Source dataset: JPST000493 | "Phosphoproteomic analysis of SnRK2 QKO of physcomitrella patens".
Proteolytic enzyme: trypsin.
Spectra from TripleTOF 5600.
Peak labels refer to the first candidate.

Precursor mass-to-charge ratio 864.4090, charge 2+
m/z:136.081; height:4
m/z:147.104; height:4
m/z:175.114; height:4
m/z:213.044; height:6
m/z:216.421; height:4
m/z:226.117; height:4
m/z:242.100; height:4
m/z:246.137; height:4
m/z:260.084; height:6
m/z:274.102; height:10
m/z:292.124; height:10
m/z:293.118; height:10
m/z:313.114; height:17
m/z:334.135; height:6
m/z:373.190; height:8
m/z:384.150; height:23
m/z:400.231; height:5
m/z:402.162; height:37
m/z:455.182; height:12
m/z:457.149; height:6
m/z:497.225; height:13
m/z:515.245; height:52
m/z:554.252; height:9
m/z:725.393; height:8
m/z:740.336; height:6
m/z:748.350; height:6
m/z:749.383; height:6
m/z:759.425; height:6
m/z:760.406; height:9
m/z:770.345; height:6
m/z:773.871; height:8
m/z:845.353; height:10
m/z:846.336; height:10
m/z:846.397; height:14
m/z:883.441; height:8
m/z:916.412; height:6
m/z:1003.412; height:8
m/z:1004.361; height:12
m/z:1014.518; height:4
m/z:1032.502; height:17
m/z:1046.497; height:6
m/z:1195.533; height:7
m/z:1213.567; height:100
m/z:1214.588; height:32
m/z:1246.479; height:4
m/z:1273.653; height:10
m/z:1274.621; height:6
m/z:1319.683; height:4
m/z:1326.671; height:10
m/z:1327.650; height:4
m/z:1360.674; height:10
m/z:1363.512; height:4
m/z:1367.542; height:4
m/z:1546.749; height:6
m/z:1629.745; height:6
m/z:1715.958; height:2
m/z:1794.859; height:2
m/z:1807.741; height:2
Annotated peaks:
| m/z | ion |
|---|---|
| 274.102 | internal SGE |
| 293.118 | y2-H2O |
| 313.114 | b3-H2O |
| 384.150 | b4-H2O |
| 402.162 | b4 |
| 455.182 | y4 |
| 515.245 | b5 |
| 554.252 | y5 |
| 725.393 | b7 |
| 845.353 | y7 |
| 883.441 | b9 |
| 916.412 | y8 |
| 1046.497 | b10 |
| 1213.567 | y11 |
| 1273.653 | b12 |
| 1326.671 | y12 |
| 1360.674 | b13 |
| 1546.749 | b15 |
Putative IDs: {"DNTALPISAYQVSGEY": "99%"}
Formula: C76H114N18O28
Monoisotopic mass: 1726.8050 Da
Share of listed intensity explained: 55%
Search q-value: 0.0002
Precursor neutral mass: 1726.803 Da
Termini: one end was not made by the enzyme